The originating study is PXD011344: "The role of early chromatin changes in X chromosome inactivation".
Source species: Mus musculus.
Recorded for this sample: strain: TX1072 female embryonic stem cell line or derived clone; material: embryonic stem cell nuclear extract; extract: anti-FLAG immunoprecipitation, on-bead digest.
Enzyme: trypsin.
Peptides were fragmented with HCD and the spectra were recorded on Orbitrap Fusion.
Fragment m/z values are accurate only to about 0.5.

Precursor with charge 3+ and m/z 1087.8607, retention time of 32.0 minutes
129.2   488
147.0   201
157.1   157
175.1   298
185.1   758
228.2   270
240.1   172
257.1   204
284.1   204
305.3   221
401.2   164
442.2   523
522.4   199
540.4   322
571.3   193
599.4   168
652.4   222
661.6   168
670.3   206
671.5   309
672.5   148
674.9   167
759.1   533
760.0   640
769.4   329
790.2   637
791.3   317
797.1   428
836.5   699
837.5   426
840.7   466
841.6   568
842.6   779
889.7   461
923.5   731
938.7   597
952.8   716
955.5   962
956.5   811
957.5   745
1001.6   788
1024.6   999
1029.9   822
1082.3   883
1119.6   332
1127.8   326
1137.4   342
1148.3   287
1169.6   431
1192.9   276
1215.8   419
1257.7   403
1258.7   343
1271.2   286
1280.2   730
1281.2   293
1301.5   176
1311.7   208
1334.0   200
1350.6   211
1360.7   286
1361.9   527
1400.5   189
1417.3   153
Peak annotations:
| m/z | ion |
|---|---|
| 147.0 | y1+ |
| 305.3 | y3+ |
| 442.2 | y4+ |
| 652.4 | y6+ |
| 836.5 | y8+ |
| 923.5 | y9+ |
| 1024.6 | y10+ |
| 1311.7 | y13+ |
| 1215.8 | y24++ |
| 1280.2 | y25++ |
| 1361.9 | y26++ |
| 185.1 | b2+ |
| 284.1 | b3+ |
| 540.4 | b5+ |
| 1360.7 | b12+ |
| 1119.6 | b21++ |
| 129.2 | y1-H2O+ |
| 1271.2 | y25-H2O++ |
| 157.1 | a2+ |
Candidate: ALVQQYEGQQKSPSESSCSSLTSPSPIHSAK
How sure: 99%
Formula: C137H221N39O51S | Theoretical neutral mass: 3260.5619 Da | Mass error: -0.5 ppm | Share of listed intensity explained: 31% | Cleavages seen: 14 of 30 | Protein match: Dixin (Dixdc1, Q80Y83) | Residues: 226-256 | Taxon: Mus musculus